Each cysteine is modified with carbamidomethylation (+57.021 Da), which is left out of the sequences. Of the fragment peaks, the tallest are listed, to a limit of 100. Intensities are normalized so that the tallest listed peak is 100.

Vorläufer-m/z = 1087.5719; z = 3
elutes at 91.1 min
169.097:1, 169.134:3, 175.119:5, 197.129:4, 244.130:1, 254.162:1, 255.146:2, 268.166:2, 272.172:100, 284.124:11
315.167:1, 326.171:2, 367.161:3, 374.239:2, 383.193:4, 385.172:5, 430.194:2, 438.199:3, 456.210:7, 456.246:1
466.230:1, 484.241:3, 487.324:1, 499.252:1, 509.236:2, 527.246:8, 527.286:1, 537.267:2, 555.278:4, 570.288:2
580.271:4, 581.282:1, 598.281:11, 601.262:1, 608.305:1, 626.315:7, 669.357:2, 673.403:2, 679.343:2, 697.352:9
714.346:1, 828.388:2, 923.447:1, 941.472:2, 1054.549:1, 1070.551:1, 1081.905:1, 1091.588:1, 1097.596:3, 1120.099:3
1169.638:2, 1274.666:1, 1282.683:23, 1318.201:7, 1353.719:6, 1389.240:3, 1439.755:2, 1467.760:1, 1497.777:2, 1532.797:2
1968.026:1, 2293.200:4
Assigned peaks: y2 (272.172), y23++ (1282.683), int. PAD (284.124), b8 (697.352), int. PADTAA (527.246), b7 (626.315), int. PADTA (456.210), y24++ (1318.201), y25++ (1353.719), y1 (175.119), int. PADT (385.172), b4 (383.193), b2 (197.129), b6 (555.278), y20++ (1120.099), a2 (169.134), y10 (1097.596), y26++ (1389.240), b5 (484.241), a8 (669.357), y2-NH3 (255.146), b8-H2O (679.343), b3 (268.166), int. PEV (326.171), y29++ (1532.797), y21++ (1169.638), y27++ (1439.755), b6-H2O (537.267), int. PA (169.097), y17-H2O (1968.026), y30+++ (1054.549), b7-H2O (608.305), int. TAA (244.130), a6 (527.286), int. TAAA (315.167), y2-H2O (254.162), b10 (923.447), a5 (456.246), b5-H2O (466.230), parent-NH3+++ (1081.905), y19++ (1091.588)
Best candidate: VPADTAAAPEVGPVLRPLYMDVQATTPLDPR
Probability: 90%
Runners-up: none
Elemental formula: C145H234N38O45S
Precursor error: +0.8 ppm
Intensity explained: 83%
Cleavages seen: 14 of 30
Source protein: Cysteine desulfurase (NFS1, Q9Y697)
Protein's organism: Homo sapiens
Precursor neutral mass: 3259.694 Da

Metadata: Sample species: Homo sapiens. How were the ions fragmented? By HCD.